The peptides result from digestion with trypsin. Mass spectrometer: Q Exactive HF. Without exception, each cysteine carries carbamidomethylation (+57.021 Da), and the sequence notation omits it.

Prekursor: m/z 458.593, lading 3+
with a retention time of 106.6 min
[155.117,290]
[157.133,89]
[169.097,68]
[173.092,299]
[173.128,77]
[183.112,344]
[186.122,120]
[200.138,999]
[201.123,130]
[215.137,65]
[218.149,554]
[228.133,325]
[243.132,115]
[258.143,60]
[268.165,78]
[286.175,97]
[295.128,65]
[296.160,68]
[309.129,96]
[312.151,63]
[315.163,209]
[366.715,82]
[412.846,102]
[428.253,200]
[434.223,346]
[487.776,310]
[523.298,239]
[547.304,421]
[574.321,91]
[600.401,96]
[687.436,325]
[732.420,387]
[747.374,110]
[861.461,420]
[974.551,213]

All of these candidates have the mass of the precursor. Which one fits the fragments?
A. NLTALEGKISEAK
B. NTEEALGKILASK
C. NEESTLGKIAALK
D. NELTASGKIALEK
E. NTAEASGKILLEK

The peptide is NLTALEGKISEAK (A). Matching the b and y ions to the spectrum gives 10 for A, 0 for B, 0 for C, 0 for D and 0 for E.

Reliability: firm
Ions assigned:
| m/z | ion |
|---|---|
| 173.092 | internal TA |
| 186.122 | internal GK |
| 200.138 | a(2) |
| 201.123 | y(2)-NH3 |
| 215.137 | internal LT |
| 218.149 | y(2) |
| 228.133 | b(2) |
| 243.132 | internal LE |
| 268.165 | internal LTA-H2O |
| 286.175 | internal LTA |
| 312.151 | b(3)-NH3 |
| 315.163 | internal EGK |
| 366.715 | y(7)^2+ |
| 434.223 | y(4) |
| 487.776 | y(9)^2+ |
| 523.298 | y(10)^2+ |
| 547.304 | y(5) |
| 732.420 | y(7) |
| 861.461 | y(8) |
| 974.551 | y(9) |